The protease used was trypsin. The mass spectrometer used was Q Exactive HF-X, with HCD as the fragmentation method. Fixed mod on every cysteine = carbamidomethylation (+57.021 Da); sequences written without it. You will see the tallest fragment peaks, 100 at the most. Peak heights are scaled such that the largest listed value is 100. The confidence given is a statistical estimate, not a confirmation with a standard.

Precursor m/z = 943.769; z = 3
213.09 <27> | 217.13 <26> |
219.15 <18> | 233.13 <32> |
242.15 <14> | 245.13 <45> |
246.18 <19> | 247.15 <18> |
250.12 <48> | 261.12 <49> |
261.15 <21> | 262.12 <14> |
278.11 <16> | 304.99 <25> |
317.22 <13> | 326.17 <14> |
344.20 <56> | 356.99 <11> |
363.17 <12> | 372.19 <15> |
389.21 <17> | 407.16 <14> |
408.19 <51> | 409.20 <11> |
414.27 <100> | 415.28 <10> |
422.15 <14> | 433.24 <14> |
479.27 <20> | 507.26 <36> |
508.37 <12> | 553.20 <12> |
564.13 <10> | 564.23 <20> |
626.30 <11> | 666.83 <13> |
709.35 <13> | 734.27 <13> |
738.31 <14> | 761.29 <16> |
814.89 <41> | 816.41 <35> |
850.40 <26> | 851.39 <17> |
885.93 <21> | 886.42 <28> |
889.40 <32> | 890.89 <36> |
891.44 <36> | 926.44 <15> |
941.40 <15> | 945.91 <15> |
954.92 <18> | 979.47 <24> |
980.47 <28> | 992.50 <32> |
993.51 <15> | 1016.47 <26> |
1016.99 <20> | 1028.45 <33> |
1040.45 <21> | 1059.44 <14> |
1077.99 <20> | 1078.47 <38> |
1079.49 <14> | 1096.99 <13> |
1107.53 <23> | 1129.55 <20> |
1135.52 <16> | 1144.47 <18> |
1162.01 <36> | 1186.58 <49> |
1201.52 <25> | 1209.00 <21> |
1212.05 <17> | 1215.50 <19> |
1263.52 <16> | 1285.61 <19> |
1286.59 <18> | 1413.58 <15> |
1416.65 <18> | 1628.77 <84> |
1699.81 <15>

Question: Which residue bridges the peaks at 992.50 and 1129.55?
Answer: The gap amounts to 137.05; the matching residue is histidine (H) at residue mass 137.06.

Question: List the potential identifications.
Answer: YPFVMCNFAAPDMVGHTGQYEPAVK, 99%

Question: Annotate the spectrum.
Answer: {"246.18": "y2", "317.22": "y3", "414.27": "y4", "992.50": "y9", "1129.55": "y10", "1186.58": "y11", "1628.77": "y15", "814.89": "y15++", "1699.81": "y16", "850.40": "y16++", "885.93": "y17++", "1016.47": "y19++", "1162.01": "y21++", "889.40": "y24+++", "261.12": "b2", "408.19": "b3", "507.26": "b4", "1059.44": "b8", "1201.52": "b10", "1413.58": "b12", "233.13": "a2", "479.27": "a4", "344.20": "internal PFV", "422.15": "internal CNF"}